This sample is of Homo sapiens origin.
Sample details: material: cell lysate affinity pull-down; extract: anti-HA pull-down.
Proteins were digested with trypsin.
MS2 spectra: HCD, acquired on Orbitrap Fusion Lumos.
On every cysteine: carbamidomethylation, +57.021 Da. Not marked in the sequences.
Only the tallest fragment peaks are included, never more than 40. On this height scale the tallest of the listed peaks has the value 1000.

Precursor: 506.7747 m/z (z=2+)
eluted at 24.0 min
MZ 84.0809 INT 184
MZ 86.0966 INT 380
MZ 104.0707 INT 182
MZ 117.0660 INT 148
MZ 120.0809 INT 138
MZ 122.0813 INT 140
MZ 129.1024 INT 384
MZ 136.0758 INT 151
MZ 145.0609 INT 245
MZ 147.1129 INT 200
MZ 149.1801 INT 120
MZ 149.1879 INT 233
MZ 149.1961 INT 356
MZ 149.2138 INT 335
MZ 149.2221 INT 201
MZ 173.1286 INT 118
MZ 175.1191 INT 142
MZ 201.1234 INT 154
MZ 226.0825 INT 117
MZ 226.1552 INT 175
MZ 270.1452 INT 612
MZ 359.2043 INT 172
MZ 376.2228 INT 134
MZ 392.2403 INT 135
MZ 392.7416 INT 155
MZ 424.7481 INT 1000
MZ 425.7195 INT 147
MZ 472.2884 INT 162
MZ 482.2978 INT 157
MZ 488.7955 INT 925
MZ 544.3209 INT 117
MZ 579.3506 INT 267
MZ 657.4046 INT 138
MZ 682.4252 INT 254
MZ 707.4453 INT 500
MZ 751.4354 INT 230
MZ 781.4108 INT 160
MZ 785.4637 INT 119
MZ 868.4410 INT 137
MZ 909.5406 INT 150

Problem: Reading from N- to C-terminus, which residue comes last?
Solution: Arginine [R].

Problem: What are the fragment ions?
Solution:
y1 175.1191
y3 359.2043
y4 472.2884
y6 682.4252
y7-H2O 751.4354
y7-H2O²⁺ 376.2228
b2-H2O 226.0825
imm. L/I 86.0966

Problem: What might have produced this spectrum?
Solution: ENSPLLSPR (confidence 98%)